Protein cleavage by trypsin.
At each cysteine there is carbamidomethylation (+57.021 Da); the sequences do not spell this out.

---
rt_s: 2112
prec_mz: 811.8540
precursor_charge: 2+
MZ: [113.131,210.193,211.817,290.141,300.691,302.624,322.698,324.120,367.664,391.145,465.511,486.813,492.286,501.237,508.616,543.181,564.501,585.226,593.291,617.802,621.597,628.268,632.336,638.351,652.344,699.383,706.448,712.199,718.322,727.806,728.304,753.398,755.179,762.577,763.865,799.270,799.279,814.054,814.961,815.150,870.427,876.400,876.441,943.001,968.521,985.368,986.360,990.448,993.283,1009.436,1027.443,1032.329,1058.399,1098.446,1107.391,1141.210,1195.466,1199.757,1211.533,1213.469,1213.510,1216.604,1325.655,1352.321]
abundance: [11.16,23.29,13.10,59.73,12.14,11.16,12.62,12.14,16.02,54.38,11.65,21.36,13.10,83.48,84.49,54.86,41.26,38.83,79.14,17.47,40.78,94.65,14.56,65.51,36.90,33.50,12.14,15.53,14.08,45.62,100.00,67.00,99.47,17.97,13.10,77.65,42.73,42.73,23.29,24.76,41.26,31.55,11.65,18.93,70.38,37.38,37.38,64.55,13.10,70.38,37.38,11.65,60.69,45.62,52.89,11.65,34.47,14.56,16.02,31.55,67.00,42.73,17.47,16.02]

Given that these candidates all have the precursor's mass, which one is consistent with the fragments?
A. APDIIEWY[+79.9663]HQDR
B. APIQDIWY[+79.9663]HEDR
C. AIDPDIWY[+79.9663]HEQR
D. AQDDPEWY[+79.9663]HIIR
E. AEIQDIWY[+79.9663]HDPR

Which one? B, APIQDIWY[+79.9663]HEDR.

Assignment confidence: 0.99
Fragment annotation: 290.141: y2 | 638.351: b6 | 727.806: y10^2+ | 799.279: y5 | 985.368: y6 | 1098.446: y7 | 1195.466: y8-H2O | 1213.469: y8